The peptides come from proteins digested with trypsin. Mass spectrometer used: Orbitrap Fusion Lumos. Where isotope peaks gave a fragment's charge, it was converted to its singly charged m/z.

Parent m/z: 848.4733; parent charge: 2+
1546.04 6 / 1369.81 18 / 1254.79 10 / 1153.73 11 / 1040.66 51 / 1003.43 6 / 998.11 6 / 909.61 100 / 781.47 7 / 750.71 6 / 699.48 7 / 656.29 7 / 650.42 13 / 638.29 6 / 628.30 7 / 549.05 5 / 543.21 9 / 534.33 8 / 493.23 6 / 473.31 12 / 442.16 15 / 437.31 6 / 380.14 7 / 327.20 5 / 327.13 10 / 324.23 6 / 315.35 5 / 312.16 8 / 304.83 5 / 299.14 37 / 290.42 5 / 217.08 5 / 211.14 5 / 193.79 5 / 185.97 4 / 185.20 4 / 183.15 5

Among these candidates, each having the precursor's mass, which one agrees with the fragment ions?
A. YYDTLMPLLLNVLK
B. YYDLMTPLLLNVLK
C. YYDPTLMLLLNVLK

Answer: A, YYDTLMPLLLNVLK. A count of matched b and y ions gives 11 for A, 7 for B and 6 for C.

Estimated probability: 99%
Peaks accounted for: y8 = 909.61; y9 = 1040.66; a2 = 299.14; y12 = 1369.81; b3 = 442.16; internal-PLLLNV = 650.42; y4 = 473.31; y10 = 1153.73; b2 = 327.13; y11 = 1254.79; b4 = 543.21; a5 = 628.30; y6 = 699.48; internal-YDT = 380.14; b5 = 656.29; internal-PLL = 324.23; internal-YDTL = 493.23; internal-PLLL = 437.31; b5-H2O = 638.29; internal-PL-CO = 183.15; internal-DT = 217.08; internal-LNV = 327.20; internal-PL = 211.14